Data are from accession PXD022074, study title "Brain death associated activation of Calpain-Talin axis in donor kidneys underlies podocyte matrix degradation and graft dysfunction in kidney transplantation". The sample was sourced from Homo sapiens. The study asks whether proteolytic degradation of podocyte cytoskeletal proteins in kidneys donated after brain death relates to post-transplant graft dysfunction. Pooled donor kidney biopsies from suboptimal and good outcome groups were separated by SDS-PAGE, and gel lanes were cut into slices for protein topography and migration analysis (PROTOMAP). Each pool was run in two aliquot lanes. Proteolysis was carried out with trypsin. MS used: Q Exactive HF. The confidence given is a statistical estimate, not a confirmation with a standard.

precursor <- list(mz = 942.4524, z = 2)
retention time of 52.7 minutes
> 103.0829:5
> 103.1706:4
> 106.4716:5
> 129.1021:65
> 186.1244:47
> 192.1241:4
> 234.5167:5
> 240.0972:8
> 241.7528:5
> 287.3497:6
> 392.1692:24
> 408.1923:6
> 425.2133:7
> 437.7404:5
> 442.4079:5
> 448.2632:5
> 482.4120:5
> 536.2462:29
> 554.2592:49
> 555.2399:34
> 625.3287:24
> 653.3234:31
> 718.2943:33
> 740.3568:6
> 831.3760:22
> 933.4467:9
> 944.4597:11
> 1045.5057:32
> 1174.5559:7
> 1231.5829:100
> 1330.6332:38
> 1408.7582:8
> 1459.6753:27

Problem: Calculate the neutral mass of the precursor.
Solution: (m/z − 1.00728) × 2 = 1882.890 Da.

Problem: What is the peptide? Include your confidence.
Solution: (pyro)-QQGKEVGETLLYYGC(cam)R (prob. 0.99)

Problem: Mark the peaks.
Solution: 186.1244 -> int GK | 240.0972 -> b2 | 392.1692 -> y3 | 408.1923 -> b4-NH3 | 425.2133 -> b4 | 536.2462 -> b5-H2O | 554.2592 -> b5 | 555.2399 -> y4 | 625.3287 -> a6 | 653.3234 -> b6 | 718.2943 -> y5 | 831.3760 -> y6 | 933.4467 -> precursor-H2O²⁺ | 944.4597 -> y7 | 1045.5057 -> y8 | 1174.5559 -> y9 | 1231.5829 -> y10 | 1330.6332 -> y11 | 1459.6753 -> y12

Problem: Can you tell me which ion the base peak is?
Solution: That peak, m/z 1231.5829, is y10: the last 10 residues (GETLLYYGCR), charge 1+.